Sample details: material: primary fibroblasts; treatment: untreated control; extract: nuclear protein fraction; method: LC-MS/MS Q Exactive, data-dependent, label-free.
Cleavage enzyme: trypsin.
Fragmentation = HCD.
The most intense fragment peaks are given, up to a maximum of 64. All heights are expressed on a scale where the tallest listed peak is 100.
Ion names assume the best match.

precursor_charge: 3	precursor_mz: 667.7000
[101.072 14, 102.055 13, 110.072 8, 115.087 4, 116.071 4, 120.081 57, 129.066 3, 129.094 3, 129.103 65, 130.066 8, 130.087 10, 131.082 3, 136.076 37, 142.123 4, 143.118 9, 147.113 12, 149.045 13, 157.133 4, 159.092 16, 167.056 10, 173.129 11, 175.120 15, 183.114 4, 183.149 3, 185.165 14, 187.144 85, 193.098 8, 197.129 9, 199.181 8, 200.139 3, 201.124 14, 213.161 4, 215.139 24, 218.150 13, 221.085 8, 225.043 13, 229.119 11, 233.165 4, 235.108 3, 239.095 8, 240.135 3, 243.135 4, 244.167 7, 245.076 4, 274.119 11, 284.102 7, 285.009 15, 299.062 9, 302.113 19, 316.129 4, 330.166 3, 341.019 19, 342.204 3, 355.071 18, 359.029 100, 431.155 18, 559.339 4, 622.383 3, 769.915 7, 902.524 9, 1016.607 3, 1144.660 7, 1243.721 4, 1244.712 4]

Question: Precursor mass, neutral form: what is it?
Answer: Applying (m/z − 1.00728) × 3 yields 2000.078 Da.

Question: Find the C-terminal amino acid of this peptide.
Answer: That is lysine (K).

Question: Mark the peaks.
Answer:
a2	187.144
y1-H2O	129.103
b2	215.139
int. DWE	431.155
immonium W	159.092
y2-NH3	201.124
y2	218.150
immonium E	102.055
y1	147.113
y1-NH3	130.087
b2-H2O	197.129
y8	902.524
y10	1144.660
b13-NH3^2	769.915
y11	1243.721
y5	559.339
int. EIV	342.204
y2-H2O	200.139
b3	330.166

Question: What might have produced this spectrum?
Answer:
1) TLDWEIVELTNKLLDAK (99%)

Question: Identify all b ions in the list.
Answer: b2 and b3.

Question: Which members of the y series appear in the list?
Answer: y1, y2, y5, y8, y10 and y11.